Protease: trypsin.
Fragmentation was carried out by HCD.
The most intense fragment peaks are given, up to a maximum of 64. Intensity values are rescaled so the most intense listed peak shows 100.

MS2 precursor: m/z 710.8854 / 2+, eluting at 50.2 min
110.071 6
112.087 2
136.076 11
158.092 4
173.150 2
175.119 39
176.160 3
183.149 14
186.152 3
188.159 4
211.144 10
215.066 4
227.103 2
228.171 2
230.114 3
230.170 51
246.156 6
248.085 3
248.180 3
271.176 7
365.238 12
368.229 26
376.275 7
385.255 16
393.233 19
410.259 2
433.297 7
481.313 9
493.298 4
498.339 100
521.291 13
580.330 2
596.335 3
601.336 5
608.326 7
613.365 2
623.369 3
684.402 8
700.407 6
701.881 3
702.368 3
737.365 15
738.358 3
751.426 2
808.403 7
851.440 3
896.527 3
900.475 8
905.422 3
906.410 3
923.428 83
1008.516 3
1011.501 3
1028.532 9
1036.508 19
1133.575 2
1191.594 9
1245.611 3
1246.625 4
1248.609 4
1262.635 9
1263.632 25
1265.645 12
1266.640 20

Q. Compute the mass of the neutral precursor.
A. Applying (m/z − 1.00728) × 2 yields 1419.756 Da.

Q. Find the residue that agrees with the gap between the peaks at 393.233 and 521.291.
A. The match is glutamine (Q): gap 128.058, residue mass 128.059.

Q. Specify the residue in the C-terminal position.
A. Arginine [R].

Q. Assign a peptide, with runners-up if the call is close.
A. {"(tmt)-YQSEADLPIR": "very high"}

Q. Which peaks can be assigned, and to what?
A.
498.339 y4
923.428 b6
230.170 tag ion
175.119 y1
368.229 y3-NH3
1036.508 b7
393.233 b1
385.255 y3
737.365 b4
183.149 int. LP-CO
521.291 b2
365.238 a1
136.076 Y immonium
211.144 int. LP
1028.532 y9
481.313 y4-NH3
684.402 y6
900.475 y8
271.176 y2-NH3
808.403 b5
608.326 b3
493.298 a2
158.092 y1-NH3
701.881 precursor-H2O 2+
1011.501 y9-NH3
906.410 b6-NH3
1008.516 a7
905.422 b6-H2O
596.335 y5-NH3
702.368 precursor-NH3 2+
613.365 y5
580.330 a3
112.087 R-NH3 immonium
1133.575 b8

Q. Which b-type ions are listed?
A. b1, b2, b3, b4, b5, b6, b7 and b8.

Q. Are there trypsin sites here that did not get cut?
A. No site was missed.

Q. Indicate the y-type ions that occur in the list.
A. y1, y3, y4, y5, y6, y8 and y9.

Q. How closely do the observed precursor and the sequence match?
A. Calc. m/z 710.8853, error +0.1 ppm.